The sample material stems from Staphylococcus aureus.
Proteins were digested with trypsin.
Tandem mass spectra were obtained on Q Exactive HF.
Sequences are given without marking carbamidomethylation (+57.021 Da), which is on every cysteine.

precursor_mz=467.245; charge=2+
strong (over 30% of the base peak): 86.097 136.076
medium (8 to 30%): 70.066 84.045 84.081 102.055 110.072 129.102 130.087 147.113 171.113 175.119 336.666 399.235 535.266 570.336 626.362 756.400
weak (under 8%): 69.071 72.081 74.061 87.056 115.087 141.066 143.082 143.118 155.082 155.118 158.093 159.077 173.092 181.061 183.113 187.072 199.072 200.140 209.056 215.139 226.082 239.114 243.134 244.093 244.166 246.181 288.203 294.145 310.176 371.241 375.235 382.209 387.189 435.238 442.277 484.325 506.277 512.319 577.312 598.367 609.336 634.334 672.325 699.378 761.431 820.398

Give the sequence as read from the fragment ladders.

From precursor m/z 467.245 and charge 2+, the neutral mass comes to 932.475 Da.

y ladder, read from the C-terminal end, beginning with water plus a proton (19.018):
y1 175.119: +156.101 = R
y2 288.203: +113.084 = L/I
y3 435.238: +147.035 = M(+15.99)
y4 506.277: +71.039 = A
y5 577.312: +71.035 = A
y6 634.334: +57.022 = G
y(n) 820.398: +186.064 = a gap (could be W, or A + D, or E + G, in either order)
The gap from the last y ion to the whole peptide (MH+) is 113.08, which corresponds to L/I

From these steps alone: L(186.064 Da)GAAM[+15.9949]LR. Leu and Ile weigh the same, so both are written L.

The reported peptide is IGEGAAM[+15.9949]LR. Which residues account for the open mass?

186.064 Da is GE, whose residues add up to 186.064.
Peptide mass: 932.475 Da (calculated).

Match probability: 99%
What each peak is:
* 84.045 = imm E-H2O
* 86.097 = imm L/I
* 102.055 = imm E
* 143.118 = a2
* 158.093 = y1-NH3
* 171.113 = b2
* 175.119 = y1
* 226.082 = int GEG-H2O
* 244.093 = int GEG
* 288.203 = y2
* 371.241 = y3-CH4SO
* 435.238 = y3
* 442.277 = y4-CH4SO
* 506.277 = y4
* 570.336 = y6-CH4SO
* 577.312 = y5
* 634.334 = y6
* 699.378 = y7-CH4SO
* 756.400 = y8-CH4SO
* 820.398 = y8